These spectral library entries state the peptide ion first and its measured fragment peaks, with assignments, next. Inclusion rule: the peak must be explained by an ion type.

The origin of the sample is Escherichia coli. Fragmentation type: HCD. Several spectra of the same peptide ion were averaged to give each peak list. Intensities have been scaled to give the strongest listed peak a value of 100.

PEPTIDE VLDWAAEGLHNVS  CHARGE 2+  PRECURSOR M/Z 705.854
185.165 100 a2
186.123 15 int NV-CO
213.160 46 b2
214.119 10 int NV
229.118 6 int LD
252.109 10 int HN
258.125 8 int WA
274.118 21 int DW-CO
302.113 19 int DW
328.187 62 b3
351.177 7 int HNV
373.150 21 int DWA
415.197 8 int LDW
422.215 6 int GLHN
444.189 9 int DWAA
456.220 37 y4
486.228 6 int LDWA
486.272 12 a4
514.268 7 b4
585.303 12 b5
626.326 25 y6
656.338 9 b6
737.359 8 y7-H2O
755.368 20 y7
826.405 60 y8
897.443 59 y9
1065.509 7 y10-H2O
1083.521 29 y10
1181.523 8 y11-NH3
1198.550 61 y11
1206.589 8 b11
1311.638 9 y12
ID confidence: confident, 99%

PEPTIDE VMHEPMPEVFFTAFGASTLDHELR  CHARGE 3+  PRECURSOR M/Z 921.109
197.128 14 int TL-H2O
215.139 29 int TL
249.098 12 int HE-H2O
267.109 28 int HE
288.203 17 y2
326.171 28 int PEV
368.176 49 b3
497.216 44 b4
554.309 52 y4
623.310 15 y11++
669.331 19 y5
701.328 10 int PMPEVF
725.307 20 b6
782.415 18 y6
883.462 20 y7
951.406 22 b8
970.496 44 y8
1019.011 20 y18++
1041.528 30 y9
1050.475 41 b9
1098.556 100 y10
1197.550 32 b10
1245.625 71 y11
1316.660 43 y12
1417.707 38 y13
1564.777 21 y14
1711.840 15 y15
ID confidence: confident, 99%

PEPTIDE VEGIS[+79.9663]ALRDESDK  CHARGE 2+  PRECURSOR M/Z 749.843
129.103 21 y1-H2O
130.087 10 y1-NH3
143.118 4 int GI-CO
147.113 19 y1
171.113 2 int GI
201.124 22 a2
229.119 18 b2
262.140 6 y2
286.140 15 b3
349.172 8 y3
460.204 3 y4-H2O
478.215 7 y4
501.746 4 y9-H3PO4++
558.288 3 y10-H3PO4++
586.799 34 y11-H3PO4++
593.242 2 y5
635.788 4 y11++
651.320 16 y12-H3PO4++
700.855 100 precursor-H3PO4++
862.426 3 y7
923.494 6 b9-H3PO4
933.464 4 y8
1002.486 10 y9-H3PO4
1052.539 4 b10-H3PO4
1172.592 19 y11-H3PO4
1254.597 8 b12-H3PO4
1301.636 3 y12-H3PO4
ID confidence: confident, 99%